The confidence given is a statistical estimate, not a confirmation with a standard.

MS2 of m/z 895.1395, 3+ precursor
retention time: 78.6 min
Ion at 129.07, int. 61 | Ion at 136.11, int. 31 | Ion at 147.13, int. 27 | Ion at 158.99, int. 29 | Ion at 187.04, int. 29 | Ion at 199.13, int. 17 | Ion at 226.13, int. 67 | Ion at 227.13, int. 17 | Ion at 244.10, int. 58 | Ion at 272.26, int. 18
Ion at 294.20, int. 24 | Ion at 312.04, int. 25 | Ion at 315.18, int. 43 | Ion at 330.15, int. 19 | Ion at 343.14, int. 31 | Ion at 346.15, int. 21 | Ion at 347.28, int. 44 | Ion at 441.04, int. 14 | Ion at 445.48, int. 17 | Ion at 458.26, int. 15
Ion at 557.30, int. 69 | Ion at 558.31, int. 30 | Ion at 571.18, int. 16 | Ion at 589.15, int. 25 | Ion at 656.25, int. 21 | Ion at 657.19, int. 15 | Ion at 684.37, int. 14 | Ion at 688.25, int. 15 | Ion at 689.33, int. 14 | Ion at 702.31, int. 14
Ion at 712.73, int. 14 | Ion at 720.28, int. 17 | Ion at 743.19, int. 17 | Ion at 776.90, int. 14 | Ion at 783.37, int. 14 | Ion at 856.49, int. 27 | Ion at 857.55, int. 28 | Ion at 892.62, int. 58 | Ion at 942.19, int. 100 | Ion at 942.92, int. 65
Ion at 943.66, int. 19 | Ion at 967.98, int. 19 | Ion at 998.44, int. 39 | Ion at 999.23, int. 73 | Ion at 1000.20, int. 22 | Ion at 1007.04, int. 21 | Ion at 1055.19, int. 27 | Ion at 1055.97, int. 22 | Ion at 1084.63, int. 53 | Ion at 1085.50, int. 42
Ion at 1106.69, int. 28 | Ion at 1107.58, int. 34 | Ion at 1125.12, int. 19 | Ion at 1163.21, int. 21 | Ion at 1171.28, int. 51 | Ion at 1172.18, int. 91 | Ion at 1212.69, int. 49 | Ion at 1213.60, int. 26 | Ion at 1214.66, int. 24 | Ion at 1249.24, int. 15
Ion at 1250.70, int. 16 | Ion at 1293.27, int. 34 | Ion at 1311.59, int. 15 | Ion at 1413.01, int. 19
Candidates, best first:
  VSGVECLIVANDATVKGGSYYPITVK, 0.99
Monoisotopic mass: 2682.3939 Da
Cleavages seen: 15 of 25
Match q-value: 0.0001
Precursor neutral mass: 2682.397 Da
Order taken from the database: V1-S2, C6-L7, A10-T14, S19-Y20, P22-I23, T24-V25
Fragment assignments:
y1 +K: 147.13
y3 +TV: 347.28
y5 +PI: 557.30
y6 +Y: 720.28
y10: 1084.63
y11 +K: 1212.69
y12 +V: 1311.59
y12^2: 656.25
y17^2: 892.62
y18^2 +V: 942.19
y19^2 +I: 998.44
y21^2 +CL: 1106.69
y22^2 +E: 1171.28
y24^2 +GV: 1249.24
b2 +VS: 187.04
b3 +G: 244.10
b4 +V: 343.14
b7 +ECL: 688.25
b18^2: 857.55
y1-H2O: 129.07
y3-NH3: 330.15
y6-H2O: 702.31
b3-H2O: 226.13
b8-H2O: 783.37
a2: 158.99
a4: 315.18
y20^2 or b21-H2O^2: 1055.19
Y immonium: 136.11
y5 M+1: 558.31
y11 M+1: 1213.60

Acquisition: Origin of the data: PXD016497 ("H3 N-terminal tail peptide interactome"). The sample material stems from Xenopus laevis. Experimental condition: material: egg extract; extract: biotinylated H3.3 N-terminal tail peptide pull-down, streptavidin beads. The protease used was trypsin. Tandem mass spectra were obtained on Orbitrap Fusion by means of HCD fragmentation. Fragment tolerance: 0.5 m/z.